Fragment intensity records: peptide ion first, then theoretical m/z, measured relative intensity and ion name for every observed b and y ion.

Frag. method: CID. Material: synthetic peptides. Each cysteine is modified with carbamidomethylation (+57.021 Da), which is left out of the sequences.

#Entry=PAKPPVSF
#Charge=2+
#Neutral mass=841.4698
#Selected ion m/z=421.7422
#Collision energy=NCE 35
m/e | I(rel) | ion
166.086 | 440 | y1
169.097 | 220 | b2
197.626 | 20 | b4^2+
246.152 | 20 | b5^2+
253.118 | 859 | y2
295.687 | 410 | b6^2+
297.192 | 180 | b3
339.203 | 370 | b7^2+
373.216 | 10 | y7^2+
394.245 | 70 | b4
449.239 | 50 | y4
491.298 | 30 | b5
546.292 | 639 | y5
590.366 | 999 | b6
674.387 | 819 | y6
677.398 | 300 | b7
745.424 | 599 | y7
END

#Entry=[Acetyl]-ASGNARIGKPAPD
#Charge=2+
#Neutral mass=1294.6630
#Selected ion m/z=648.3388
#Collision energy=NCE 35
m/e | I(rel) | ion
231.098 | 629 | y2
302.135 | 30 | y3
372.151 | 10 | b4
399.187 | 210 | y4
443.188 | 30 | b5
462.767 | 20 | y9^2+
497.775 | 110 | b10^2+
519.788 | 30 | y10^2+
527.282 | 50 | y5
533.294 | 80 | b11^2+
548.299 | 50 | y11^2+
581.820 | 40 | b12^2+
584.304 | 80 | y6
591.815 | 170 | y12^2+
599.290 | 160 | b6
697.388 | 50 | y7
712.374 | 100 | b7
769.395 | 140 | b8
853.489 | 40 | y8
897.490 | 999 | b9
924.526 | 30 | y9
994.543 | 20 | b10
1038.569 | 30 | y10
1065.580 | 539 | b11
1095.591 | 10 | y11
END

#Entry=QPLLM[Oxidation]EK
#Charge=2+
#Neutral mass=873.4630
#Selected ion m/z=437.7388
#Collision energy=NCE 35
m/e | I(rel) | ion
276.155 | 799 | y2
325.183 | 599 | y5^2+
423.191 | 999 | y3
536.275 | 799 | y4
599.322 | 799 | b5
649.359 | 200 | y5
END